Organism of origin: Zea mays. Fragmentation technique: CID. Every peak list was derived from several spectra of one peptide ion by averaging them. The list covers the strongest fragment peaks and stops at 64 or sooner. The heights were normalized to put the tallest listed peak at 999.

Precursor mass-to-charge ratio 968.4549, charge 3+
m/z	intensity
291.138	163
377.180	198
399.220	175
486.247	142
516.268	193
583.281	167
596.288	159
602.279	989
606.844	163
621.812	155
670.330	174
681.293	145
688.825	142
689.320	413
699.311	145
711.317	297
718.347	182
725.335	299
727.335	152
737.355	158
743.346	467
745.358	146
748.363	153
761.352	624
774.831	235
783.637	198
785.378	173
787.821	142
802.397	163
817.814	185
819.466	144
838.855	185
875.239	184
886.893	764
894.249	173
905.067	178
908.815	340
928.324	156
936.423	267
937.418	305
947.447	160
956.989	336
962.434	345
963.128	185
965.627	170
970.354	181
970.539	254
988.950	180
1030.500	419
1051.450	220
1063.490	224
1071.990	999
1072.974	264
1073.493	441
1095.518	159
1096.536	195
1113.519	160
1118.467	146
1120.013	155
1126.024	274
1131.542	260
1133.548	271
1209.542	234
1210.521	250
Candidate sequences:
1) ADVLSSSTPATTPQN(+0.98)GPSGTSGSSLPSQDR (very likely)
Molecular formula: C117H191N35O51; Share of listed intensity explained: 41%
Fragment matches: 602.28 = y5+, 802.40 = y7+, 596.29 = y12++, 886.89 = y18++, 937.42 = y19++, 1071.99 = y22++, 1209.54 = y25++, 399.22 = b4+, 486.25 = b5+, 761.35 = b8+, 1030.50 = b11+, 1131.54 = b12+, 785.38 = y7-NH3+, 1063.49 = y22-NH3++, 743.35 = b8-H2O+, 1113.52 = b12-H2O+, 962.43 = precursor-H2O+++